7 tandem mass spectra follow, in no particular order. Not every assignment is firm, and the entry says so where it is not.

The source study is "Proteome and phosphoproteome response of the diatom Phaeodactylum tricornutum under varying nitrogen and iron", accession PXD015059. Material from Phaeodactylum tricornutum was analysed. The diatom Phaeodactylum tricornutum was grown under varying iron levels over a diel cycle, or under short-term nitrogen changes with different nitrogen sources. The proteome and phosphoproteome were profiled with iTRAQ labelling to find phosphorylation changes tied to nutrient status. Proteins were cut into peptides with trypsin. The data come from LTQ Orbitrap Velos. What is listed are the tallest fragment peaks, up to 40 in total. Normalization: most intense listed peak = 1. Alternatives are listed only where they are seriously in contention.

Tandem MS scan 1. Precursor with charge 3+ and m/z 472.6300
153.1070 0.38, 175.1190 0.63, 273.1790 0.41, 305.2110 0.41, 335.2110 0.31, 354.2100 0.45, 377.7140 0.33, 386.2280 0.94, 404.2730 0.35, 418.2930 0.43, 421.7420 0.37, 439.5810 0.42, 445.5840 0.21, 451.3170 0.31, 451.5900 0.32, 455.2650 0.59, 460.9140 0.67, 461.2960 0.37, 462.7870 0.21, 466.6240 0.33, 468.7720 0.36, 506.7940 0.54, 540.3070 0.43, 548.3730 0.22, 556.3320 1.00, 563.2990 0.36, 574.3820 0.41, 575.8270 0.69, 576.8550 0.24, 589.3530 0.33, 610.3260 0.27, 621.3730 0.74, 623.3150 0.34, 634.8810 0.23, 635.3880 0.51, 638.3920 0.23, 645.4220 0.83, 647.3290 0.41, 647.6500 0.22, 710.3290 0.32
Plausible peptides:
* [+304.2054]-VGLAPETIRR (confidence 0.55)
Peak labels: 175.1190 (y1) | 273.1790 (y4^2+) | 305.2110 (intact tag) | 377.7140 (y6-NH3^2+) | 386.2280 (y6^2+) | 404.2730 (b1) | 421.7420 (y7^2+) | 461.2960 (b2) | 466.6240 (precursor-H2O^3+) | 506.7940 (y9^2+) | 574.3820 (b3) | 621.3730 (b9^2+) | 645.4220 (b4)

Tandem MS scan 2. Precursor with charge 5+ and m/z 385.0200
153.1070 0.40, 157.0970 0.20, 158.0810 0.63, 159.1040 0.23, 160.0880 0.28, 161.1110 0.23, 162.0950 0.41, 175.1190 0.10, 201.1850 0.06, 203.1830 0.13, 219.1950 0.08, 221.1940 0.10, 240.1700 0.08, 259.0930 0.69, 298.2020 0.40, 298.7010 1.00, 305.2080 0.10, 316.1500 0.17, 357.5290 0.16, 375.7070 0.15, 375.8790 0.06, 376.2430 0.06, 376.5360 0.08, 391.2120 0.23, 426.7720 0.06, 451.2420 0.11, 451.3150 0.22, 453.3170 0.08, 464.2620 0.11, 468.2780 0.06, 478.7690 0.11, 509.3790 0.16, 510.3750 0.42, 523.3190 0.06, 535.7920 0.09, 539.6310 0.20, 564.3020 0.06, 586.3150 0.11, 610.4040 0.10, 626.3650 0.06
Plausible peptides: unidentified

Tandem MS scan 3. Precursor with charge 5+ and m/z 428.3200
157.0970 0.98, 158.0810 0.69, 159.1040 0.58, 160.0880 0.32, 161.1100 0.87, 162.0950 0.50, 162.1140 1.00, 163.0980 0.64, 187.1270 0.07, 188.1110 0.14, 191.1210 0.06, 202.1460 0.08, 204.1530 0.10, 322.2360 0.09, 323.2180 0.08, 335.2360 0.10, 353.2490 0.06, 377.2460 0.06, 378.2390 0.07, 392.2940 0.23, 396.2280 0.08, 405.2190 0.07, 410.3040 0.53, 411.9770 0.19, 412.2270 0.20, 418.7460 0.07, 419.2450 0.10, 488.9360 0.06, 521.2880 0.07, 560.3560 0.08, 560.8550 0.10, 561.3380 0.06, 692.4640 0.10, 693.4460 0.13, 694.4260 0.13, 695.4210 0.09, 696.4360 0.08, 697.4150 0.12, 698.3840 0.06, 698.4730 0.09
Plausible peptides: not identified

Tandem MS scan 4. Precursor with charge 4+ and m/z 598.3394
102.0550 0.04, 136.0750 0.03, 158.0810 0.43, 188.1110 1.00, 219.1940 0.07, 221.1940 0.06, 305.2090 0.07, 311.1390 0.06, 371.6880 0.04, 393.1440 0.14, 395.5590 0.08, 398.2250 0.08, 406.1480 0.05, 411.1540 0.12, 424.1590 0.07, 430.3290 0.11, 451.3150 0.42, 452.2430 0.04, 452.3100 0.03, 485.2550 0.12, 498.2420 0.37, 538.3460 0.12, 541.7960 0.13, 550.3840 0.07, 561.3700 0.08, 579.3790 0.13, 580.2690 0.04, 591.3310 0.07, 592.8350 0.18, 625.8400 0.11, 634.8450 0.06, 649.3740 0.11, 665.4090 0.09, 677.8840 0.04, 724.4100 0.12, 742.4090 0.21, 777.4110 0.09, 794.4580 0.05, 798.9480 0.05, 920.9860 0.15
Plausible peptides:
* [+304.2054]-M[+15.9949]WNK[+304.2054]LGELEDVK[+304.2054] (confidence 0.98)
Share of listed intensity explained: 28%
Peak labels: 102.0550 (E immonium) | 305.2090 (intact tag) | 451.3150 (y1) | 452.2430 (b1) | 550.3840 (y2) | 592.8350 (b4^2+) | 649.3740 (b5^2+) | 665.4090 (y3) | 677.8840 (b6^2+) | 742.4090 (b7^2+) | 794.4580 (y4) | 798.9480 (b8^2+) | 920.9860 (b10^2+)

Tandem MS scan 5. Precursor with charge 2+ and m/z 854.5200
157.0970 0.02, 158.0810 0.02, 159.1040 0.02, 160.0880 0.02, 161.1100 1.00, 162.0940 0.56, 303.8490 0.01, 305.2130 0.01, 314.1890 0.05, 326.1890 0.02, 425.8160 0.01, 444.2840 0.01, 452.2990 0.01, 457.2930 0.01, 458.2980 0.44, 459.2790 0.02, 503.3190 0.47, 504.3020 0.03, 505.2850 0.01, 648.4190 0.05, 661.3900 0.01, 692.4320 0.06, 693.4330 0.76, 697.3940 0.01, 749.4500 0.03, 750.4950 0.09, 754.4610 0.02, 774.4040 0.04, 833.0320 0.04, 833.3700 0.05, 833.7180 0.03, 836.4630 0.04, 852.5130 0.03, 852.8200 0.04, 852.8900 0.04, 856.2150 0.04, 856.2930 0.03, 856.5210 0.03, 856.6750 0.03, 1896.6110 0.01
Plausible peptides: none found

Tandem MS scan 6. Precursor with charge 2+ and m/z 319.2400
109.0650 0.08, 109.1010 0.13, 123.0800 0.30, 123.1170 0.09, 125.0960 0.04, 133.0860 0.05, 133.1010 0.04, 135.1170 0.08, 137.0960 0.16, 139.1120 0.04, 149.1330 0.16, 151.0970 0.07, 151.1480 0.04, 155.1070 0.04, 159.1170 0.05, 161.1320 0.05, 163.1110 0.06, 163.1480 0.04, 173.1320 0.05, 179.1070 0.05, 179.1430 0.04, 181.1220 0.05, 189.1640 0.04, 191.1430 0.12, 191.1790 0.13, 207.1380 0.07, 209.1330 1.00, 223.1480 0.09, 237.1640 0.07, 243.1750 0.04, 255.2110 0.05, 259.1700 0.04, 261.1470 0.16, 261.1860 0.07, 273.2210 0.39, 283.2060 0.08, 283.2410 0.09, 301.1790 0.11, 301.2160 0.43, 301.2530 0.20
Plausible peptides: no peptide assigned

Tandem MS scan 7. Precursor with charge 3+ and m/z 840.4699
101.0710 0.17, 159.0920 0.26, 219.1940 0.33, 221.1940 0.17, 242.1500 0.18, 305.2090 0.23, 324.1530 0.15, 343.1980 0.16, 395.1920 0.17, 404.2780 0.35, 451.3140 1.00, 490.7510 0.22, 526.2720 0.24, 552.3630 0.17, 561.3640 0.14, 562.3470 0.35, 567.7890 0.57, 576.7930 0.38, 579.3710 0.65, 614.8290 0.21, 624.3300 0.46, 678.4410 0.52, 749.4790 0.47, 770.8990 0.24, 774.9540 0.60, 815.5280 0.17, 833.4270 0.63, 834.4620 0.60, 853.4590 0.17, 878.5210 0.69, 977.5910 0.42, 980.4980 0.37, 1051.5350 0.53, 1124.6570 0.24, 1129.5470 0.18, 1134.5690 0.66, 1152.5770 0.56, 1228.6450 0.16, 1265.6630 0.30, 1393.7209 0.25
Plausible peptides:
* [+304.2054]-WTELPPEAVLAEPAM[+15.9949]IK[+304.2054] (confidence 0.55)
Peak labels: 159.0920 (W immonium) | 451.3140 (y1) | 815.5280 (y5-CH4SO) | 834.4620 (b4) | 1228.6450 (b8)